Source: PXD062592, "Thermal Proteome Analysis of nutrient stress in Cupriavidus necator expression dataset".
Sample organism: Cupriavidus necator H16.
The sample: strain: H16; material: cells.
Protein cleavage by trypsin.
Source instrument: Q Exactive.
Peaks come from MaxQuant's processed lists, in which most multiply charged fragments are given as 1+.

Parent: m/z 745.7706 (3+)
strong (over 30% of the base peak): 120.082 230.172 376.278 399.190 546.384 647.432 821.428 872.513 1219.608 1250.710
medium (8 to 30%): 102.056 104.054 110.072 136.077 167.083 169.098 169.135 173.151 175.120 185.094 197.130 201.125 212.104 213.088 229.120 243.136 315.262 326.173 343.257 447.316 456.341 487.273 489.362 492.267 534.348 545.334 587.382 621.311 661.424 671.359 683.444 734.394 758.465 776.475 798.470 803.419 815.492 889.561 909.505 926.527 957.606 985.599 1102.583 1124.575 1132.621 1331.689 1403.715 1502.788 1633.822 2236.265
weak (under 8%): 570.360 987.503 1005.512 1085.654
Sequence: (tmt)-ILMLDGLPNLQDLH(cam)K(tmt)
Conf.: 90%
Other contenders: none
Modified residues: a TMT 6/10/11-plex tag on the N-terminus, carbamidomethylation on H14 and a TMT 6/10/11-plex tag on K15; Theoretical neutral mass: 2234.2863 Da; Precursor mass error: +1.7 ppm; Bond coverage: 11 of 14; Residues the ladder does not order: L4-D5, P8-L10
Peak labels: 104.054 [immonium M], 110.072 [immonium H], 230.172 [intact tag], 315.262 [a1], 343.257 [b1], 376.278 [y1], 456.341 [b2], 570.360 [y2], 587.382 [b3], 683.444 [y3], 798.470 [y4], 815.492 [b5], 872.513 [b6], 909.505 [y5-17], 926.527 [y5], 957.606 [a7], 985.599 [b7], 1250.710 [y8]